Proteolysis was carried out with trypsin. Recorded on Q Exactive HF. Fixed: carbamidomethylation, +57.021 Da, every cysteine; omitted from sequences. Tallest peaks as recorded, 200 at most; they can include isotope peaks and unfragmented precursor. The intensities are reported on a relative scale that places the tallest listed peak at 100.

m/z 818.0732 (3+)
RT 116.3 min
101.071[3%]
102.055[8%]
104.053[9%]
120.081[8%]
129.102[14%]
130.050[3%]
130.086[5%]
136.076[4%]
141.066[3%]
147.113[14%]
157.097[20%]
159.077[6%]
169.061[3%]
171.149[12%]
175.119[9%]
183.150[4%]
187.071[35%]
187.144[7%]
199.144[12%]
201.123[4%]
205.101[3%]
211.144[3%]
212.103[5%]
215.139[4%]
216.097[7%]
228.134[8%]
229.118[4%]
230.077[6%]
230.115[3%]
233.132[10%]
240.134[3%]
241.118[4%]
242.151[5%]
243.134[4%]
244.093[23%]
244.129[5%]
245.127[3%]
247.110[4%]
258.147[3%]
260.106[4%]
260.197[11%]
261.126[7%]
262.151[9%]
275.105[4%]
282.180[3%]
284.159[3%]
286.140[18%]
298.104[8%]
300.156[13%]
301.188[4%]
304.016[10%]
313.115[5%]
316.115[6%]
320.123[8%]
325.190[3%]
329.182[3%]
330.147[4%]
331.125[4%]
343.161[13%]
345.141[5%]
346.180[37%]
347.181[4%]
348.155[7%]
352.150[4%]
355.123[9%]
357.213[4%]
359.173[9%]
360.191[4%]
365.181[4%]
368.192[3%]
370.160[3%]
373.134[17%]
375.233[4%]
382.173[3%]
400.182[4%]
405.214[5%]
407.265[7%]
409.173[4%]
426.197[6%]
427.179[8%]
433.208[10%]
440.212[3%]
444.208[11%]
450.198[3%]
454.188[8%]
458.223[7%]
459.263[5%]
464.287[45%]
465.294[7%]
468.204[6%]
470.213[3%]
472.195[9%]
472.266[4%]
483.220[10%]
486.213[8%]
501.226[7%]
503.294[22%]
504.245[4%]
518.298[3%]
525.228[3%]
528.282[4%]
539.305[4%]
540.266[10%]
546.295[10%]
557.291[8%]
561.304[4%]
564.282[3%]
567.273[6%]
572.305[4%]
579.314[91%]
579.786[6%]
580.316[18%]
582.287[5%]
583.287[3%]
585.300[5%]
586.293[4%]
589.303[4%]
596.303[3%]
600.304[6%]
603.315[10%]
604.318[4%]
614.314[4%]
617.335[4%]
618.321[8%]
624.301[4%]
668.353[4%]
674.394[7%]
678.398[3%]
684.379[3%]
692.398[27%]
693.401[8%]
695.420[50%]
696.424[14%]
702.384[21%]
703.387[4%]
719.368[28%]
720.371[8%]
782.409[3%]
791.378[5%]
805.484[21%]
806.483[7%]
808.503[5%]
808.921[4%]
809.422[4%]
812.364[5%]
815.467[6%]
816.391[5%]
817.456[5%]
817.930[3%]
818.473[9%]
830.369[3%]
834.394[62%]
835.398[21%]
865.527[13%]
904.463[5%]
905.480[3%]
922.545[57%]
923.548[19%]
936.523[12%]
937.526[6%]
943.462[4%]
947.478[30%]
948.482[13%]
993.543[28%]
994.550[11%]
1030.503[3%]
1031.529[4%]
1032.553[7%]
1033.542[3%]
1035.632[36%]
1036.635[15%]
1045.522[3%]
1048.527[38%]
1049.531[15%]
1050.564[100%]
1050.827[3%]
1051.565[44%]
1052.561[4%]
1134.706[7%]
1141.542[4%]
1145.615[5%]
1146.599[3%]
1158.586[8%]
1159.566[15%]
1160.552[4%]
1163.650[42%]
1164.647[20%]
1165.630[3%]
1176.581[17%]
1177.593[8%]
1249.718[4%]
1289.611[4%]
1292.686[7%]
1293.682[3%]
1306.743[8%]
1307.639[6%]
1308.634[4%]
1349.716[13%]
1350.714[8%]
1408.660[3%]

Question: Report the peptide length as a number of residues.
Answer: Residues: 22.

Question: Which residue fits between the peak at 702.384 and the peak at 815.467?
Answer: Delta = 113.083; match: leucine or isoleucine (L/I) (residue mass 113.084).

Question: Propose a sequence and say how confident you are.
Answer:
* VVM(ox)ISGVINDTMQTIDTDQLSR 0.99

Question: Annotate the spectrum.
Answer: 175.119 -> y1, 262.151 -> y2, 375.233 -> y3, 503.294 -> y4, 618.321 -> y5, 719.368 -> y6, 360.191 -> y6^2, 834.394 -> y7, 947.478 -> y8, 1048.527 -> y9, 1176.581 -> y10, 1408.660 -> y12, 199.144 -> b2, 346.180 -> b3, 459.263 -> b4, 546.295 -> b5, 603.315 -> b6, 702.384 -> b7, 815.467 -> b8, 245.127 -> y2-NH3, 600.304 -> y5-H2O, 816.391 -> y7-H2O, 1159.566 -> y10-NH3, 579.786 -> y10-H2O^2, 1289.611 -> y11-H2O, 282.180 -> b3-CH4SO, 528.282 -> b5-H2O, 684.379 -> b7-H2O, 171.149 -> a2, 518.298 -> a5, 674.394 -> a7, 240.134 -> int. ISG-H2O, 244.129 -> int. SGV, 258.147 -> int. ISG, 313.115 -> int. NDT-H2O, 329.182 -> int. QLS, 331.125 -> int. NDT, 343.161 -> int. IND, 345.141 -> int. TDQ, 357.213 -> int. ISGV, 444.208 -> int. INDT, 458.223 -> int. QTID, 101.071 -> immonium Q, 104.053 -> immonium M, 347.181 -> b3 isotope, 604.318 -> b6 isotope, 703.387 -> b7 isotope, 720.371 -> y6 isotope, 835.398 -> y7 isotope, 948.482 -> y8 isotope, 1049.531 -> y9 isotope, 1177.593 -> y10 isotope

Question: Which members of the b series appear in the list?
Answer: b2, b3, b4, b5, b6, b7 and b8.

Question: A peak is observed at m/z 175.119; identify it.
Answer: It is y1 at m/z 175.119: the last residue (R), charge 1+.

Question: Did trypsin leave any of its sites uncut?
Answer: It has none.

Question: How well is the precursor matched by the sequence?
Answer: Error -0.3 ppm vs. calculated m/z 818.0735.